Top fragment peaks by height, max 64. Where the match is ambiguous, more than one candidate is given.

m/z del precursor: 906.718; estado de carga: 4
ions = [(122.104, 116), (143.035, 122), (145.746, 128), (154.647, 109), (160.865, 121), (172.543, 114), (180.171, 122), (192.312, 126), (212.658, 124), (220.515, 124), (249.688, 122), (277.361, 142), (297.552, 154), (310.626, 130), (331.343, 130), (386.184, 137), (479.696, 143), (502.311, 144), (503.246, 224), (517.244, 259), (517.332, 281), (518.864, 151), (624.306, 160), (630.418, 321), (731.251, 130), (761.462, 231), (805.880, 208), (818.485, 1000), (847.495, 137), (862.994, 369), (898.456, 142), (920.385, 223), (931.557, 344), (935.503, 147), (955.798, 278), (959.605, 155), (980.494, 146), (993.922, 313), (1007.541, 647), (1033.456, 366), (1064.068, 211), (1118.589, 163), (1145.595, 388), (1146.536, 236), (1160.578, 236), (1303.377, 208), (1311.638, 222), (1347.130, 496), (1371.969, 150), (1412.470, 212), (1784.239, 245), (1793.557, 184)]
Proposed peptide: YGDTHFQAIITSYLC(cam)ESPPKIEAALGMISGLIK - 0.90
Mods: carbamidomethylation on C15
Matched intensity: 52%
Bond coverage: 14 of 32
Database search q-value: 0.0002
Protein's organism: Schizosaccharomyces pombe
Peak assignments: y8 818.485; y19++ 1007.541; b24++ 1347.130; y21++ 1145.595; y17++ 862.994; b9 1033.456; y9 931.557; y6 630.418; y5 517.332; b9++ 517.244; b10 1146.536; y7 761.462; b8 920.385; b23++ 1311.638; y20++ 1064.068; b14++ 805.880; b11++ 624.306

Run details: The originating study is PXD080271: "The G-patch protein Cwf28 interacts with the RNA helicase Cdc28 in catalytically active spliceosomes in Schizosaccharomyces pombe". Organism: Schizosaccharomyces pombe. Sample details: strain: h- cwf28-TAP::KanMX4; genotype: Cwf28 C-terminally TAP-tagged; material: tandem affinity purification eluate from cells; treatment: bait: Cwf28-TAP; medium: YE + 5S, 32 °C; extract: tandem affinity purification, tryptic digest. Proteins were subjected to digestion with trypsin. The spectra come from LTQ Orbitrap Elite, and fragmentation was by HCD.